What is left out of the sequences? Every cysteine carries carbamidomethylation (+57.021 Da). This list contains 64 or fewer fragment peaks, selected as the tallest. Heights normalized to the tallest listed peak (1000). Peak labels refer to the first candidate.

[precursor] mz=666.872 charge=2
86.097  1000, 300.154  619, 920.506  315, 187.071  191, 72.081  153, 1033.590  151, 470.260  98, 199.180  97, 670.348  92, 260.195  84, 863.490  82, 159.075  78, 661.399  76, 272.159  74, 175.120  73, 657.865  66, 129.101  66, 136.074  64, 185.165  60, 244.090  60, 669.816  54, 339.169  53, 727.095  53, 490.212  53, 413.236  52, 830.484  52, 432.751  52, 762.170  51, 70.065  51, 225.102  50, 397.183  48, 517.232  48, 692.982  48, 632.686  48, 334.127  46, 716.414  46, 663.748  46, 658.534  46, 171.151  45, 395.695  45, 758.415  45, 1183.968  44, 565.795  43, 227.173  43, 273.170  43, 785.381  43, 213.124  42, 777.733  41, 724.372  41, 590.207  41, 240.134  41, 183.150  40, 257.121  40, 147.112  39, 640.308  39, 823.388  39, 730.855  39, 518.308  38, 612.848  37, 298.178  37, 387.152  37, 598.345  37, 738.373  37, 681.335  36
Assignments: y1 +K 147.112, y2 +L 260.195, y6 716.414, y7 +F 863.490, y8 +G 920.506, y9 +I 1033.590, b2 +GE 187.071, b3 +I 300.154, b4 +I 413.236, b5 +G 470.260, y1-H2O 129.101, a2 159.075, a3 272.159, p-H2O²⁺ 657.865, int. II-CO 199.180, int. II 227.173, imm V 72.081, imm L/I 86.097
ID: GEIIGFEVDILK
Reliability: 0.99
Molecular formula: C62H101N13O19 | Calculated mass: 1331.7337 Da | Share of listed intensity explained: 60% | Backbone bonds with an ion: 7 of 11 | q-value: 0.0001

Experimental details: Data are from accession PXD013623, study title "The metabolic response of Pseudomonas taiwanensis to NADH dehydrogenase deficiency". Taxon: Pseudomonas taiwanensis. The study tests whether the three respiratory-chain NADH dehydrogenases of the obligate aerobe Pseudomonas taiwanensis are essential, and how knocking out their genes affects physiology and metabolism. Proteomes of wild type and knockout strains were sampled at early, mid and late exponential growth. Recorded for this sample: strain: VLB120; material: cells. The digestion used trypsin. Spectrometer: 6550 iFunnel Q-TOF LC/MS.